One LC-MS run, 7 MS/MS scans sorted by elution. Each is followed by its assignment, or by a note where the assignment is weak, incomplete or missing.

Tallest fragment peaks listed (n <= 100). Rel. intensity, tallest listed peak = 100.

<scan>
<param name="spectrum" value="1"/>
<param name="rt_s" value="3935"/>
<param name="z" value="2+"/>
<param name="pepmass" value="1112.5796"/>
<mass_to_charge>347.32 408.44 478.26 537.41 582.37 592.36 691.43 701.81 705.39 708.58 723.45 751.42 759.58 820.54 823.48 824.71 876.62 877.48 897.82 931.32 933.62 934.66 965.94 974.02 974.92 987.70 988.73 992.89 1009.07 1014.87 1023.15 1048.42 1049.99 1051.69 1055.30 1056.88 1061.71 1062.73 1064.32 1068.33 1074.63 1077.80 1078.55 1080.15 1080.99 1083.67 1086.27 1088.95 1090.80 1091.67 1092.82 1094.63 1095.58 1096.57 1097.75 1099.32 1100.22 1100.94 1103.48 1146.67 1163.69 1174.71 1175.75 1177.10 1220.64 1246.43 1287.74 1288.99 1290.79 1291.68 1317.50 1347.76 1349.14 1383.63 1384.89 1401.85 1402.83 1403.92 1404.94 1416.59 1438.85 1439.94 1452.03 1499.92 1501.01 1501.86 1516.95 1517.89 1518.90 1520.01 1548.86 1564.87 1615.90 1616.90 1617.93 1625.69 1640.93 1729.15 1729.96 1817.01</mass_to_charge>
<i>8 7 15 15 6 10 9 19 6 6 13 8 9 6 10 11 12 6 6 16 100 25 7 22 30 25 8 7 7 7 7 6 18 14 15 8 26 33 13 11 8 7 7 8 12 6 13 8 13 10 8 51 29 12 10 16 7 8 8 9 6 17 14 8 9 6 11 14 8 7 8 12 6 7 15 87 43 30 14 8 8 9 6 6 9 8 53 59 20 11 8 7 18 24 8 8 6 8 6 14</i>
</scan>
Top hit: NYSMIVN[Deamidated]NLLKPISVESSSK (prob. 0.95)
Mods: deamidation on N7
Formula: C97H162N24O33S
Precursor mass error: -0.5 ppm
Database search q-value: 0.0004
Protein: Calcyclin-binding protein (Cacybp, Q9CXW3)
Fragment assignments: b3-H2O = 347.32 | y4 = 408.44 | b4-H2O = 478.26 | y5 = 537.41 | b5-NH3 = 592.36 | b6-NH3 = 691.43 | y13++ = 701.81 | y7-H2O = 705.39 | b6 = 708.58 | y7 = 723.45 | b7 = 823.48 | y9 = 933.62 | y9 M+1 = 934.66 | y10 = 1061.71 | b10-NH3 = 1146.67 | b10 = 1163.69 | y11 = 1174.71 | y11 M+1 = 1175.75 | y12 = 1287.74 | y13-NH3 = 1384.89 | y13 = 1401.85 | y13 M+1 = 1402.83 | y14-NH3 = 1499.92 | y14 = 1516.95 | y14 M+1 = 1517.89 | y15 = 1615.90 | y16 = 1729.15 | y16 M+1 = 1729.96 | b16 = 1817.01

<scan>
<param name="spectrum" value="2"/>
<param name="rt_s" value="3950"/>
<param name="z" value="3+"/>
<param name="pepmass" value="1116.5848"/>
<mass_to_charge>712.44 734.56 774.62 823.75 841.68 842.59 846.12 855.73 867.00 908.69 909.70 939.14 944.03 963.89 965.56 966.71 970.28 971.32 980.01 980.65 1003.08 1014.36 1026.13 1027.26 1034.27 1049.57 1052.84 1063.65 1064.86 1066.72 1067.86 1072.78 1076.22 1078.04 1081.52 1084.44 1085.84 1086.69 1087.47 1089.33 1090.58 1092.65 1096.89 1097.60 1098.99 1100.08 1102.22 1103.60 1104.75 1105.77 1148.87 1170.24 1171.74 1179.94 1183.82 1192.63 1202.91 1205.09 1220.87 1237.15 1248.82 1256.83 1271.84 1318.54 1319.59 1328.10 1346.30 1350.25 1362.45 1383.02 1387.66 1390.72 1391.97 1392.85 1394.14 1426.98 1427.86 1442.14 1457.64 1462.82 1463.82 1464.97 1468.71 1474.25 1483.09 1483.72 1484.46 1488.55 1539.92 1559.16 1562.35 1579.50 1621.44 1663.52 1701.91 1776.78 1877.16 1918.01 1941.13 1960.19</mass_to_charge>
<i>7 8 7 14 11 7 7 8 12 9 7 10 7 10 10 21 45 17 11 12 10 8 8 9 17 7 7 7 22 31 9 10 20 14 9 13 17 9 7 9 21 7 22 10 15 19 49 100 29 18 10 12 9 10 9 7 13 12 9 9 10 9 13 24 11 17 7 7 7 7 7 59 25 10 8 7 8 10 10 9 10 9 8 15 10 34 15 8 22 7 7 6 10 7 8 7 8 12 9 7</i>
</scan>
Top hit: GVNIGGAGSYIYEKPQTEAPQVTGPIEVPVVR + a sodium ion in place of a proton (+21.982 Da) (site open) (prob. 0.40)
Fragment assignments: y8 = 908.69 | b18++ = 944.03 | y9 = 965.56 | y18++ = 970.28 | y19++ = 1034.27 | y10-NH3 = 1049.57 | y30+++ = 1064.86 | y10 = 1066.72 | y10 M+1 = 1067.86 | y20++ = 1098.99 | b24++ = 1220.87 | y22++ = 1237.15 | y23++ = 1318.54 | y13 = 1390.72 | y28++ = 1483.09

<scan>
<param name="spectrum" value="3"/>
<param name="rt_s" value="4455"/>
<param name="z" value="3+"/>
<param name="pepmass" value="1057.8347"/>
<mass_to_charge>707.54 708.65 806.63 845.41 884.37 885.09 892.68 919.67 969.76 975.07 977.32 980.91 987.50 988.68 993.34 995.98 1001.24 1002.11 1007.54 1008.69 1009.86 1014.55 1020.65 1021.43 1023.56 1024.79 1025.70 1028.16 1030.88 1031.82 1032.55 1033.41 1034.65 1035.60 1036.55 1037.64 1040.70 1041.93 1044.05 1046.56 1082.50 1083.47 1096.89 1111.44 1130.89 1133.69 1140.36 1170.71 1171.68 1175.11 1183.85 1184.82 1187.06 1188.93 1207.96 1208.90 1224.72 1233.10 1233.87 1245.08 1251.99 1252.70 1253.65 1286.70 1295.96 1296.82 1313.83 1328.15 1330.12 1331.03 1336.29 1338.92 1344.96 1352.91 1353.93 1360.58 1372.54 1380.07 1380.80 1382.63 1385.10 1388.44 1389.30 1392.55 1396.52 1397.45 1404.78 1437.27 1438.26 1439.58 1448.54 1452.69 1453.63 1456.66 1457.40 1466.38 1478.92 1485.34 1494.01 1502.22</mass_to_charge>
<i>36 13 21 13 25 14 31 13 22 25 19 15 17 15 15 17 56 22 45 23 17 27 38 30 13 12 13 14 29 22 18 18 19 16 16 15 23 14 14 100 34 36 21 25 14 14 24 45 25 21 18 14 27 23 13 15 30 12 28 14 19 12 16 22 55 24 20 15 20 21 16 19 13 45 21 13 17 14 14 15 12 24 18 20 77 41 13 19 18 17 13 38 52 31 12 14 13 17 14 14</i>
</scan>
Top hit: GNKPDFHLAMPTEQAESFYN[Deamidated]SFLEQLR with an M+1 precursor (prob. 0.55); alternatively GNKPDFHLAMPTEQ[Deamidated]AESFYN[Deamidated]SFLEQLR (prob. 0.20)
The extra dalton could be deamidation or an isotope peak.
Fragment assignments for the leading candidate: y7 = 892.68 | b18++ = 1001.24 | y8 = 1007.54 | y8 M+1 = 1008.69 | b19++ = 1082.50 | b20++ = 1140.36 | y9 = 1170.71 | y9 M+1 = 1171.68 | b21++ = 1183.85 | b23++ = 1313.83 | y11 = 1404.78

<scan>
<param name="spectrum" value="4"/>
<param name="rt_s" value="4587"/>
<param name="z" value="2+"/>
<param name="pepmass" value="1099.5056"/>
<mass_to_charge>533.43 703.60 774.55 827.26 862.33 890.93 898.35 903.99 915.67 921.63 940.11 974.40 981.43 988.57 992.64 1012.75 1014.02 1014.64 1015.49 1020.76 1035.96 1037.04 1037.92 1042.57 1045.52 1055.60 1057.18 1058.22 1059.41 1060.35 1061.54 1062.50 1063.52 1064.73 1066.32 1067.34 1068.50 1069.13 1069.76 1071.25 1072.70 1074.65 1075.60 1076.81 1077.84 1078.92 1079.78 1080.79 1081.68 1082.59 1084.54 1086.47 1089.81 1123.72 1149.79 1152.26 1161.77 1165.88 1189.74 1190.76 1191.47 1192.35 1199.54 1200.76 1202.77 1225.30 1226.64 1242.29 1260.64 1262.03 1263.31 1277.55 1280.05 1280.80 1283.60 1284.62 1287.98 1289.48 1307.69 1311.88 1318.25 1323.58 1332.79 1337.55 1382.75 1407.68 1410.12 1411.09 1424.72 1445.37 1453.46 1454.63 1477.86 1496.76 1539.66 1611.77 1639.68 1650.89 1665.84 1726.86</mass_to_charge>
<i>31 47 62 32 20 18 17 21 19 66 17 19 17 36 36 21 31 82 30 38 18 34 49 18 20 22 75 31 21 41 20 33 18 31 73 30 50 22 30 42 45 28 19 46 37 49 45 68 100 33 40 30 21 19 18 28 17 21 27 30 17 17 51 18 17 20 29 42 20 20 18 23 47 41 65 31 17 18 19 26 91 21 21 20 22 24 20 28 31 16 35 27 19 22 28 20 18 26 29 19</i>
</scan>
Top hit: IC[Propionamide]ALDDNVC[Carbamidomethyl]MAFAGLTADAR (prob. 0.70)
Fragment assignments: y5 = 533.43 | y7 = 703.60 | y8 = 774.55 | b8 = 915.67 | y9 = 921.63 | y10 = 992.64 | y11 = 1123.72 | b11-NH3 = 1260.64 | b11 = 1277.55 | y12 = 1283.60 | y12 M+1 = 1284.62 | y13 = 1382.75 | b12-NH3 = 1407.68 | b12 = 1424.72 | b13-H2O = 1477.86 | y14 = 1496.76 | y15 = 1611.77 | b15 = 1665.84 | y16 = 1726.86

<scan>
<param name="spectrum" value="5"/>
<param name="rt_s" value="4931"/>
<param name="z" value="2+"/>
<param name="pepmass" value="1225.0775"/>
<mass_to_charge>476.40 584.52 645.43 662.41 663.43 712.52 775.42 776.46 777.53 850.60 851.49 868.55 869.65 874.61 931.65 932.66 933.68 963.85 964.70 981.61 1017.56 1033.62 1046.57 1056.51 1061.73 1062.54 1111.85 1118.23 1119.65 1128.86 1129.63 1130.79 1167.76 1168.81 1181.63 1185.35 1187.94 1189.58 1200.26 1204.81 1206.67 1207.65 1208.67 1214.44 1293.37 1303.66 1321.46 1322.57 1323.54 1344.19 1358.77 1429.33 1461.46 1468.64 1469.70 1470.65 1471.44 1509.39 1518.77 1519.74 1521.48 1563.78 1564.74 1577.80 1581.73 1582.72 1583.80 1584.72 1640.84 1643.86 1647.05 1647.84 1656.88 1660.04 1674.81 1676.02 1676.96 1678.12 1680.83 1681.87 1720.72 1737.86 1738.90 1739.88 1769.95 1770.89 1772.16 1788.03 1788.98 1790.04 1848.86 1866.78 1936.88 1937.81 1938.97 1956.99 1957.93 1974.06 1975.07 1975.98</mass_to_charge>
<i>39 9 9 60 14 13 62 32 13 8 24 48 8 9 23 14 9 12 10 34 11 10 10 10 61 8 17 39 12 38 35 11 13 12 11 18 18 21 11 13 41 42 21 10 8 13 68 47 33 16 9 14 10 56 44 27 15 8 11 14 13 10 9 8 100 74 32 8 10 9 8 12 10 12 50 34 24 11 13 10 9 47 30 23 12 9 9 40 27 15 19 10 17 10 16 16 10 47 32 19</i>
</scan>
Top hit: DVLGQAQGVLFDC[Carbamidomethyl]DGVLWN[Deamidated]GER (prob. 0.90)
Mods: carbamidomethylation on C13 and deamidation on N19
Formula: C106H161N29O36S
Precursor mass error: +1.0 ppm
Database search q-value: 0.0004
Protein: Chronophin (Pdxp, P60487)
Fragment assignments: y4 = 476.40 | b6 = 584.52 | y5-NH3 = 645.43 | y5 = 662.41 | y5 M+1 = 663.43 | b7 = 712.52 | y6 = 775.42 | y6 M+1 = 776.46 | b9-H2O = 850.60 | b9-NH3 = 851.49 | b9 = 868.55 | y7 = 874.61 | y8 = 931.65 | y8 M+1 = 932.66 | b10 = 981.61 | y9 = 1046.57 | y19++ = 1061.73 | y20++ = 1118.23 | b11 = 1128.86 | y21++ = 1167.76 | y10-NH3 = 1189.58 | y10 = 1206.67 | y11-H2O = 1303.66 | y11 = 1321.46 | y11 M+1 = 1322.57 | y12 = 1468.64 | y12 M+1 = 1469.70 | b14 = 1518.77 | y13-H2O = 1563.78 | y13-H2O M+1 = 1564.74 | y13 = 1581.73 | y13 M+1 = 1582.72 | b16-H2O = 1656.88 | b16 = 1674.81 | y14 = 1680.83 | y14 M+1 = 1681.87 | y15 = 1737.86 | y15 M+1 = 1738.90 | b17-H2O = 1769.95 | b17 = 1788.03 | b17 M+1 = 1788.98 | y16-NH3 = 1848.86 | y17 = 1936.88 | y17 M+1 = 1937.81 | b18-NH3 = 1956.99 | b18-NH3 M+1 = 1957.93 | b18 = 1974.06 | b18 M+1 = 1975.07

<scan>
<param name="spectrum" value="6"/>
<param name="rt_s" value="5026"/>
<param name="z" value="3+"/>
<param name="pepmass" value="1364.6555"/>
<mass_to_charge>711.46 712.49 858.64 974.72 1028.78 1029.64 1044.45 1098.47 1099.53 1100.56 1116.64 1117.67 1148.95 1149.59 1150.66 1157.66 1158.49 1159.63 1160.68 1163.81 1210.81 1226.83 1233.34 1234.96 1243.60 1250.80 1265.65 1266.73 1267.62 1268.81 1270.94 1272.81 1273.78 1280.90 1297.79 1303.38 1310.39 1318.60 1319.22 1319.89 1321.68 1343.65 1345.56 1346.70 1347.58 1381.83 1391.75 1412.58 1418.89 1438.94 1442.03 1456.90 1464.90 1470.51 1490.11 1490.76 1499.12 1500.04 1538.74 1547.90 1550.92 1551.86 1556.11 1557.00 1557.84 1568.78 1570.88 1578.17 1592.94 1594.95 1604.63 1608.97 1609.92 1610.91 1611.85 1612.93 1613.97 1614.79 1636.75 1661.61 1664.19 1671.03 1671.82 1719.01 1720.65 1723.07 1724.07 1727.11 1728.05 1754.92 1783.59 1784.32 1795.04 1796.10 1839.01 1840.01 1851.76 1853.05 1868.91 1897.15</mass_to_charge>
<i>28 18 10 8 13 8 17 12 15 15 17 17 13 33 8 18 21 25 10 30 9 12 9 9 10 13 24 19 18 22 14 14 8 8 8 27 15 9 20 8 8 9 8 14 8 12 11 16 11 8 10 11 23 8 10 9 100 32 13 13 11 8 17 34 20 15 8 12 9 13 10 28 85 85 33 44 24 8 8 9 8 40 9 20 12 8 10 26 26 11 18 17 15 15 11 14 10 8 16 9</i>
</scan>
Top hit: LANVQLLDIDGGFVHSDGAISC[Carbamidomethyl]HDMFDFLHLTGGGYAK with an M+1 precursor (prob. 0.20); alternatively LAN[Deamidated]VQLLDIDGGFVHSDGAISC[Carbamidomethyl]HDMFDFLHLTGGGYAK (prob. 0.05)
The extra dalton could be deamidation or an isotope peak.
Fragment assignments for the leading candidate: y21++ = 1148.95 | y11 = 1163.81 | b23++ = 1210.81 | y24++ = 1318.60 | b14-NH3 = 1438.94 | y26++ = 1442.03 | b27++ = 1464.90 | y27++ = 1470.51 | y28++ = 1499.12 | y29++ = 1556.11 | y14 = 1557.00 | y14 M+1 = 1557.84 | b15 = 1592.94 | b29++ = 1594.95 | y30++ = 1612.93 | y32++ = 1727.11 | y33++ = 1783.59 | b17 = 1795.04 | b17 M+1 = 1796.10 | y35++ = 1897.15

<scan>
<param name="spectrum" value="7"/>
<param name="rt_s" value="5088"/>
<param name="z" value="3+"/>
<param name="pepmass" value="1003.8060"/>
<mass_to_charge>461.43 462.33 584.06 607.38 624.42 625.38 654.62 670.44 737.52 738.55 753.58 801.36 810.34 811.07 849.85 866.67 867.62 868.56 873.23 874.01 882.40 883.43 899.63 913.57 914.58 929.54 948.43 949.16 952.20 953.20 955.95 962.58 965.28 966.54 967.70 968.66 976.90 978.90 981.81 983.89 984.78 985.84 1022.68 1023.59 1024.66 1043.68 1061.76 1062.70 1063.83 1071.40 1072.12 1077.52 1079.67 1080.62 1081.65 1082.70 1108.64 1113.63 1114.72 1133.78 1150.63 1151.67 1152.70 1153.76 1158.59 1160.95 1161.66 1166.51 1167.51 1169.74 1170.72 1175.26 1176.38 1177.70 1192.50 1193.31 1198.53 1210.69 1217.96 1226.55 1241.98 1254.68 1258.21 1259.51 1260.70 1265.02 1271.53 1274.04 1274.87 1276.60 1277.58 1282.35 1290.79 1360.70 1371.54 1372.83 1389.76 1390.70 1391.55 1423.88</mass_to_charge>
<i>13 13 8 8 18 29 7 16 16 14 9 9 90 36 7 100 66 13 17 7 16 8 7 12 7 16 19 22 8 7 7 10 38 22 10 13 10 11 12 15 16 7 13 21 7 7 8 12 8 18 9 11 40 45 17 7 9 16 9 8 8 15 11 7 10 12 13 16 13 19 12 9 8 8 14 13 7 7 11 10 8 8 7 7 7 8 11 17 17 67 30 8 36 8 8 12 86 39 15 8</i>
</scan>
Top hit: DVDVQIDQEAYLPEEIAGGVEIYN[Deamidated]GDR with an M+1 precursor (prob. 0.90)
Mods: deamidation on N24
Formula: C130H198N32O50
Protein: V-type proton ATPase subunit E 1 (Atp6v1e1, P50518)
Fragment assignments: y4 = 462.33 | y5-H2O = 607.38 | y5 = 625.38 | b6 = 670.44 | y15++ = 810.34 | b15++ = 873.23 | b8 = 913.57 | b8 M+1 = 914.58 | b16++ = 929.54 | b17++ = 965.28 | y8 = 966.54 | y8 M+1 = 967.70 | y9 = 1023.59 | y10 = 1080.62 | y10 M+1 = 1081.65 | b10 = 1113.63 | b10 M+1 = 1114.72 | y11 = 1151.67 | y11 M+1 = 1152.70 | b11 = 1276.60 | b11 M+1 = 1277.58 | y23++ = 1290.79 | b12 = 1389.76 | b12 M+1 = 1390.70

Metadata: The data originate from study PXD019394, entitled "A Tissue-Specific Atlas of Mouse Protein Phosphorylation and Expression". Sample source (organism): Mus musculus. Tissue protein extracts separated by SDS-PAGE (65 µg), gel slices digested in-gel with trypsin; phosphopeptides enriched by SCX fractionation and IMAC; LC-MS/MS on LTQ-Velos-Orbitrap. The sample: run type: fraction series; material: brain; extract: whole proteome, in-gel tryptic digest; fraction: 10. Peptides were generated by digestion with trypsin. The fragments were produced by CID. Fragment tolerance: 0.5 m/z.